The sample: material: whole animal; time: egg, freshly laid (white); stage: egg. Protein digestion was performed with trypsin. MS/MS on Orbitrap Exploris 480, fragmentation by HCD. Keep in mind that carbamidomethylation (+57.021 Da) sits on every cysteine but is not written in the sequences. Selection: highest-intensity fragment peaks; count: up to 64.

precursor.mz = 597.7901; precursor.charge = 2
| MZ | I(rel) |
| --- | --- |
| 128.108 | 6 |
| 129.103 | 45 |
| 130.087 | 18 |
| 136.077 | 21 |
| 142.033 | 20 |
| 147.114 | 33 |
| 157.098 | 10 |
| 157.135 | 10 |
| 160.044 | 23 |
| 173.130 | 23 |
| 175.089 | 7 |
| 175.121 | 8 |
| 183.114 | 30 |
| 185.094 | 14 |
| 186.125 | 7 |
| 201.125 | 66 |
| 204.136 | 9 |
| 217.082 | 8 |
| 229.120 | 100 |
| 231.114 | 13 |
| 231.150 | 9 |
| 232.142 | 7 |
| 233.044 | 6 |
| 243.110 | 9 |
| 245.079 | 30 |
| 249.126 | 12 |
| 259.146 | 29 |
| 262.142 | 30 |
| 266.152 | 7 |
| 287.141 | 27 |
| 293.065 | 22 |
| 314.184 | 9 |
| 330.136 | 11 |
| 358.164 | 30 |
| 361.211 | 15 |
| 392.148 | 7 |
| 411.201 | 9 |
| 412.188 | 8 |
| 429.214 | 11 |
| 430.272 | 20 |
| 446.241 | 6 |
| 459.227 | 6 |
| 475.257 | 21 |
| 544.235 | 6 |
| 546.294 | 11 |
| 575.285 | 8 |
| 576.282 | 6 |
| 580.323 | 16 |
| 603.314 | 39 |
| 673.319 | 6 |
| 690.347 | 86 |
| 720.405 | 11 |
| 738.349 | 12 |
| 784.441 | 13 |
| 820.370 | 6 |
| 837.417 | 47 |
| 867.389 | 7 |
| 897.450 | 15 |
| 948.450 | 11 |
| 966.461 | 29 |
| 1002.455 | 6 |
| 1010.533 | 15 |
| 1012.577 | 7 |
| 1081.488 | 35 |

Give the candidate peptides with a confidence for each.
#1 LDEFSGANVDK	high, 99%

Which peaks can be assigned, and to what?
y(1)-H2O	129.103
y(1)-NH3	130.087
y(1)	147.114
a(2)	201.125
int. DE-CO	217.082
b(2)	229.120
int. GAN	243.110
int. DE	245.079
y(2)	262.142
b(3)	358.164
y(3)	361.211
int. DEF	392.148
y(4)	475.257
y(5)	546.294
y(6)	603.314
y(7)-NH3	673.319
y(7)	690.347
y(8)	837.417
y(9)-H2O	948.450
y(9)	966.461
y(10)	1081.488